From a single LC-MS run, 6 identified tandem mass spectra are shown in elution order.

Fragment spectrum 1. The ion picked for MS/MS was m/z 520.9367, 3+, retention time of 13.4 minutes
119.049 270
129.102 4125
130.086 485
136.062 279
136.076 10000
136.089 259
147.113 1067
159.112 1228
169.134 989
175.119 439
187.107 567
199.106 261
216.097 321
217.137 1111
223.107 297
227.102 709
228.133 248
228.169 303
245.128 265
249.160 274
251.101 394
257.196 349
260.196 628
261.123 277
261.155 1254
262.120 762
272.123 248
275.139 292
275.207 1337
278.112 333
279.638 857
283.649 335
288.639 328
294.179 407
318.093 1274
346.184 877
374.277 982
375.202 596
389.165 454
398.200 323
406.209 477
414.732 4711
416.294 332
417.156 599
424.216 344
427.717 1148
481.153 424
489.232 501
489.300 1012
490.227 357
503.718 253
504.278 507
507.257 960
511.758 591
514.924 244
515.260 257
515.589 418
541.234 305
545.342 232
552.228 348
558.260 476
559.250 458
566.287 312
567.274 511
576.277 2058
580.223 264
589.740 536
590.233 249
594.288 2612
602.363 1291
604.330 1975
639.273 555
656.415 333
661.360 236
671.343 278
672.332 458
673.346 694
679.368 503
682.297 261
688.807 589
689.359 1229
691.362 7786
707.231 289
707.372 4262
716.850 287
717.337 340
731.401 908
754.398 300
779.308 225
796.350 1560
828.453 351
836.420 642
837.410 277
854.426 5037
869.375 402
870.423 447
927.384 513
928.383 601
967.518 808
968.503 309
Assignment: KYNTSLYSDDVKK
Posterior probability: 99%
Could also be: none in contention
Calculated monoisotopic mass: 1559.7831 Da; Residues whose order the peaks leave open: Y2-N3
What each peak is:
* 129.10 = y1-H2O
* 130.09 = y1-NH3
* 136.08 = immonium Y
* 147.11 = y1
* 216.10 = NT internal
* 223.11 = YS-CO internal
* 228.17 = VK internal
* 245.13 = b4-H2O^2+
* 251.10 = YS internal
* 257.20 = y2-H2O
* 275.14 = b2-NH3
* 275.21 = y2
* 278.11 = YN internal
* 288.64 = b5-H2O^2+
* 318.09 = SDD internal
* 346.18 = y6^2+
* 374.28 = y3
* 406.21 = b3
* 427.72 = y7^2+
* 481.15 = YSDD internal
* 489.30 = y4
* 490.23 = b4-NH3
* 507.26 = b4
* 515.26 = precursor-NH3^3+
* 576.28 = b5-H2O
* 594.29 = b5
* 604.33 = y5
* 673.35 = y6-H2O
* 689.36 = b6-H2O
* 691.36 = y6
* 707.37 = b6
* 716.85 = y12^2+
* 836.42 = y7-H2O
* 854.43 = y7
* 967.52 = y8

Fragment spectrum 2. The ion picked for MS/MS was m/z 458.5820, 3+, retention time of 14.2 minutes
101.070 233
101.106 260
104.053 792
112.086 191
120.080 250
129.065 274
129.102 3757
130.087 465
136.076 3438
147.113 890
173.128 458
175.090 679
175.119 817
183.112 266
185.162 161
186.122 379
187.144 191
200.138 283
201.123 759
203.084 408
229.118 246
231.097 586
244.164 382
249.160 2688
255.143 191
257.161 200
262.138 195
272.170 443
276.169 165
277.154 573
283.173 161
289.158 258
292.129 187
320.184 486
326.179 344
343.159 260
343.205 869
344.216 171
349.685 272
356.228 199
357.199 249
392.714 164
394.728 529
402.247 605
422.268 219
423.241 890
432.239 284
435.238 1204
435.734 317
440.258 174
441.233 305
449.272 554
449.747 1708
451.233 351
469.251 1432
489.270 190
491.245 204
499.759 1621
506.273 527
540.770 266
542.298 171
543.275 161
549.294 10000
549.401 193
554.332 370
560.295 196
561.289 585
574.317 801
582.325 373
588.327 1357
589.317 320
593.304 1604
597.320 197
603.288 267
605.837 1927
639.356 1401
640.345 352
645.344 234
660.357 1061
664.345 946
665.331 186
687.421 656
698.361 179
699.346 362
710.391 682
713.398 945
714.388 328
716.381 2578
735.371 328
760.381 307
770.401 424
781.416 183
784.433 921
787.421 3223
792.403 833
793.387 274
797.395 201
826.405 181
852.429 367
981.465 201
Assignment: YIVENVNNRPR
Posterior probability: 99%
Could also be: none in contention
Calculated monoisotopic mass: 1372.7211 Da; Residues whose order the peaks leave open: N5-R9
What each peak is:
* 112.09 = immonium R-NH3
* 136.08 = immonium Y
* 175.12 = y1
* 249.16 = a2
* 255.14 = y2-NH3
* 272.17 = y2
* 277.15 = b2
* 343.16 = VEN internal
* 435.24 = y7^2+
* 491.25 = y8-NH3^2+
* 499.76 = y8^2+
* 543.28 = b9-NH3^2+
* 549.29 = y9^2+
* 597.32 = y10-NH3^2+
* 605.84 = y10^2+
Probable second peptide in the scan: KAQWLNR, charge 2, m/z 458.26; its peaks: b2 200.14, y3 402.25, y4 588.33, y5 716.38, y6 787.42

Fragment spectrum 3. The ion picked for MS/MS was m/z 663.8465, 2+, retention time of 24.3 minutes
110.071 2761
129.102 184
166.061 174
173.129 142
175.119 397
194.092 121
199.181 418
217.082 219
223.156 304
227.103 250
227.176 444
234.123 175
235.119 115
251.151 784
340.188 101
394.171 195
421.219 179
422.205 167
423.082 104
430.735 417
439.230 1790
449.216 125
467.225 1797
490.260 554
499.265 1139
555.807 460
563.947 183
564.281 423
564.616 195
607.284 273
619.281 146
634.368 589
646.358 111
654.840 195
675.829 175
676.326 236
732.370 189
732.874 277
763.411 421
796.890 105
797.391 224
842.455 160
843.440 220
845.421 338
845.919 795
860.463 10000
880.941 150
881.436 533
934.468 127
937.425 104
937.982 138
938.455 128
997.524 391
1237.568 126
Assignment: TDLHPEGAIFAR
Posterior probability: 99%
Could also be: none in contention
Calculated monoisotopic mass: 1325.6728 Da; Residues whose order the peaks leave open: T1-D2, G7-I9, F10-A11
What each peak is:
* 110.07 = immonium H
* 175.12 = y1
* 217.08 = b2
* 223.16 = LH-CO internal
* 227.10 = PE internal
* 235.12 = HP internal
* 251.15 = LH internal
* 430.74 = y8^2+
* 439.23 = a4
* 449.22 = b4-H2O
* 467.23 = b4
* 490.26 = y9-H2O^2+
* 499.27 = y9^2+
* 555.81 = y10^2+
* 564.28 = b5
* 634.37 = y6
* 654.84 = precursor-H2O^2+
* 763.41 = y7
* 842.46 = y8-H2O
* 843.44 = y8-NH3
* 860.46 = y8
* 934.47 = b9
* 997.52 = y9

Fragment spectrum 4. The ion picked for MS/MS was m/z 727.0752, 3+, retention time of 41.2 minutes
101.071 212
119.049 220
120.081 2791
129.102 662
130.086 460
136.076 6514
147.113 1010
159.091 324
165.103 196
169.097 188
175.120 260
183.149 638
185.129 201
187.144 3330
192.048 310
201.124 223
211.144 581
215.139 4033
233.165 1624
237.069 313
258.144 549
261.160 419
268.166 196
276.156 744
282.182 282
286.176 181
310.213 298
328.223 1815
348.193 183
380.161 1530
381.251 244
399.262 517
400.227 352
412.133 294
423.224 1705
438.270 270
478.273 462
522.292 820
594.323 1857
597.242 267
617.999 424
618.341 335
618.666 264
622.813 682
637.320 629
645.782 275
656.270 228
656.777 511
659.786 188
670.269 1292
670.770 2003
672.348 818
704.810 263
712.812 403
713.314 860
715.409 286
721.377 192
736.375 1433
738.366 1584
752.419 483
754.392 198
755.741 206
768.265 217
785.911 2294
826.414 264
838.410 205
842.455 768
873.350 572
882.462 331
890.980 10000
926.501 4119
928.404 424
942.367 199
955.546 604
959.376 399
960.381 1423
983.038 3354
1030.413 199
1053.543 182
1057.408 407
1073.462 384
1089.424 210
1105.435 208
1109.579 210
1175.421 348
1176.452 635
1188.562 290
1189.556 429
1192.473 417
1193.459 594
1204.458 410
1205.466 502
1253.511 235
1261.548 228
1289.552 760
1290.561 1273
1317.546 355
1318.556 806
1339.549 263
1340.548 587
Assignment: TLIAPIVQVC[+71.0371]DAISGARPGAR
Posterior probability: 90%
Could also be: none in contention
What each peak is:
* 101.07 = immonium Q
* 169.10 = AP internal
* 175.12 = y1
* 183.15 = PI-CO internal
* 185.13 = IA internal
* 187.14 = a2
* 201.12 = IS internal
* 211.14 = PI internal
* 215.14 = b2
* 258.14 = ISG internal
* 282.18 = IAP internal
* 310.21 = b3-H2O
* 328.22 = b3
* 381.25 = b4-H2O
* 399.26 = b4
* 400.23 = y4
* 438.27 = PIVQ internal
* 478.27 = y10^2+
* 618.00 = y18^3+
* 622.81 = y12^2+
* 672.35 = y13^2+
* 736.38 = y14^2+
* 754.39 = y8-NH3
* 785.91 = y15^2+
* 842.46 = y16^2+
* 882.46 = y17-NH3^2+
* 890.98 = y17^2+
* 926.50 = y18^2+
* 955.55 = y10
* 983.04 = y19^2+
* 1053.54 = y11-NH3

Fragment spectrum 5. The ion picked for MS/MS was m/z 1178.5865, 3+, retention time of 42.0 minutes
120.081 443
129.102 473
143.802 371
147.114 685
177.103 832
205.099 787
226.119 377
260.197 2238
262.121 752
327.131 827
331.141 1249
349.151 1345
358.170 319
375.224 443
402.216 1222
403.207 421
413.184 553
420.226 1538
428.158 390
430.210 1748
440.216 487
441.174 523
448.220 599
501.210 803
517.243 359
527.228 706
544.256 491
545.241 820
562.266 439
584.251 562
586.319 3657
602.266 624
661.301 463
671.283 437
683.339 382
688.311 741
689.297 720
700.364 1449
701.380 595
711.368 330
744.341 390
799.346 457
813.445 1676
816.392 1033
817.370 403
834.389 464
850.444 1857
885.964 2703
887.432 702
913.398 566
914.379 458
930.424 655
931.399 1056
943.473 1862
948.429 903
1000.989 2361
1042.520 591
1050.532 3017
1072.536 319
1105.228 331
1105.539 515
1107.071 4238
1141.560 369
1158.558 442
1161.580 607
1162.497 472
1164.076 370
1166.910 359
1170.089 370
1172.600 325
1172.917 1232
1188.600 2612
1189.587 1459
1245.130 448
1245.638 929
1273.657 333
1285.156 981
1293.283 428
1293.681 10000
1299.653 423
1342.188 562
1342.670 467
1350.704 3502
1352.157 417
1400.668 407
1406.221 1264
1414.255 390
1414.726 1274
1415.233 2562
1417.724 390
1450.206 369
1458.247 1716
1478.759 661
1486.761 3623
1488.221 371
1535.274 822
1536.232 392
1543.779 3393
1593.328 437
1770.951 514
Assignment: GFGSVNGSQNPLYIVDDAPFRGSLNDINPNDIK
Posterior probability: 99%
Could also be: none in contention
Calculated monoisotopic mass: 3532.7223 Da; Residues whose order the peaks leave open: G1-F2, P19-R21, G22-L24, N25-D26, P29-N30
What each peak is:
* 120.08 = immonium F
* 129.10 = y1-H2O
* 147.11 = y1
* 177.10 = a2
* 205.10 = b2
* 260.20 = y2
* 262.12 = b3
* 327.13 = PND internal
* 331.14 = b4-H2O
* 349.15 = b4
* 375.22 = y3
* 420.23 = a5
* 430.21 = b5-H2O
* 440.22 = DINP internal
* 441.17 = NPND internal
* 448.22 = b5
* 544.26 = b6-H2O
* 545.24 = b6-NH3
* 562.27 = b6
* 586.32 = y5
* 602.27 = b7-NH3
* 683.34 = y6-NH3
* 688.31 = b8-H2O
* 689.30 = b8-NH3
* 700.36 = y6
* 813.45 = y7
* 834.39 = b9
* 850.44 = y15^2+
* 885.96 = y16^2+
* 930.42 = b10-H2O
* 931.40 = b10-NH3
* 943.47 = y17^2+
* 948.43 = b10
* 1000.99 = y18^2+
* 1042.52 = y9
* 1050.53 = y19^2+
* 1107.07 = y20^2+
* 1158.56 = b12
* 1172.60 = precursor-H2O^3+
* 1172.92 = precursor-NH3^3+
* 1188.60 = y21^2+
* 1245.13 = y22^2+
* 1245.64 = y22^2+ isotope
* 1285.16 = y23-NH3^2+
* 1293.68 = y23^2+
* 1299.65 = y12
* 1342.19 = y24-NH3^2+
* 1350.70 = y24^2+
* 1352.16 = b26-H2O^2+
* 1406.22 = y25-NH3^2+
* 1414.73 = y25^2+
* 1415.23 = y25^2+ isotope
* 1458.25 = y26^2+
* 1486.76 = y27^2+
* 1535.27 = y28-NH3^2+
* 1543.78 = y28^2+
* 1593.33 = y29^2+

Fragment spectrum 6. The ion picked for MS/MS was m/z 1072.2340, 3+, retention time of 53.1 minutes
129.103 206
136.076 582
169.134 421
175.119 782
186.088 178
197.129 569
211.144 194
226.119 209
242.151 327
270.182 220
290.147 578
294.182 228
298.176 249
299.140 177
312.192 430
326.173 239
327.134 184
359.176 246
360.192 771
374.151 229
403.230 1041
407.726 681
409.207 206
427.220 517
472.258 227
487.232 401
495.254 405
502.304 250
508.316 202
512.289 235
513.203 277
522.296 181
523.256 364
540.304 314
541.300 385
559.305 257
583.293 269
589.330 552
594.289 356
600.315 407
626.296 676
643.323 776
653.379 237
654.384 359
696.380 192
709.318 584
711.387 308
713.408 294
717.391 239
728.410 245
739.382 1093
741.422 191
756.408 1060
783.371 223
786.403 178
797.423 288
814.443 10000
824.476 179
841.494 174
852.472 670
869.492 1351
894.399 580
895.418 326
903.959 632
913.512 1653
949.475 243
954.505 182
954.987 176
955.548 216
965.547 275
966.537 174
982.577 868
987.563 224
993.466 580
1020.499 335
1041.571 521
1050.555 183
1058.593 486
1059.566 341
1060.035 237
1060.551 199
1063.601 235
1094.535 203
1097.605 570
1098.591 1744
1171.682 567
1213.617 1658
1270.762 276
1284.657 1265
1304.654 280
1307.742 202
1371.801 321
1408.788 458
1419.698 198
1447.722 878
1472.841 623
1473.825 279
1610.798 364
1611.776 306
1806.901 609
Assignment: GVIQNMLIIDPLTPVYYADGQVPQSVIDR
Posterior probability: 99%
Could also be: none in contention
Calculated monoisotopic mass: 3213.6744 Da; Residues whose order the peaks leave open: G1-I3, Q4-N5, P11-L12, P14-V15
What each peak is:
* 129.10 = a2
* 136.08 = immonium Y
* 169.13 = PV-CO internal
* 175.12 = y1
* 186.09 = GQ internal
* 197.13 = PV internal
* 211.14 = PL internal
* 226.12 = PQ internal
* 242.15 = IQ internal
* 270.18 = b3
* 290.15 = y2
* 294.18 = PLT-H2O internal
* 298.18 = TPV internal
* 299.14 = YY-CO internal
* 312.19 = PLT internal
* 326.17 = IDP internal
* 327.13 = YY internal
* 359.18 = NML internal
* 360.19 = PVY internal
* 374.15 = QNM internal
* 403.23 = y3
* 407.73 = y7^2+
* 427.22 = DPLT internal
* 472.26 = NMLI internal
* 487.23 = IQNM internal
* 495.25 = b5-NH3
* 502.30 = y4
* 508.32 = PLTPV internal
* 512.29 = b5
* 513.20 = YYAD internal
* 523.26 = PVYY internal
* 589.33 = y5
* 594.29 = PVYYA internal
* 626.30 = b6-NH3
* 643.32 = b6
* 709.32 = PVYYAD internal
* 717.39 = y6
* 728.41 = a7
* 739.38 = b7-NH3
* 756.41 = b7
* 797.42 = y7-NH3
* 814.44 = y7
* 841.49 = a8
* 852.47 = b8-NH3
* 869.49 = b8
* 903.96 = y16^2+
* 913.51 = y8
* 965.55 = b9-NH3
* 982.58 = b9
* 1041.57 = y9
* 1097.61 = b10
* 1098.59 = y10
* 1213.62 = y11
* 1284.66 = y12
* 1307.74 = b12
* 1408.79 = b13
* 1447.72 = y13
* 1610.80 = y14
* 1806.90 = y16

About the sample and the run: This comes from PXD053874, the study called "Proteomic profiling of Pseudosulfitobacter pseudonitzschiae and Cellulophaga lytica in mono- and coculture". Species in the dataset: Cellulophaga lytica and Pseudosulfitobacter pseudonitzschiae. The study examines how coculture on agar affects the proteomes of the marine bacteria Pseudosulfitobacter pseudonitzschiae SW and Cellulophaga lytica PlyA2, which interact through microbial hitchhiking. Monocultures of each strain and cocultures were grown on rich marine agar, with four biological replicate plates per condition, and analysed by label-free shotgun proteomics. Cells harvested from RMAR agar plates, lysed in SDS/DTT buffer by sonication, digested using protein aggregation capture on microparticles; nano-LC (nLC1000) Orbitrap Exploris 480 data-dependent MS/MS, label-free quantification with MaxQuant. The sample: material: cells from agar colonies; medium: RMAR agar (1.2% agar). Enzyme: trypsin. The instrument was Orbitrap Exploris 480, and the fragmentation method was HCD.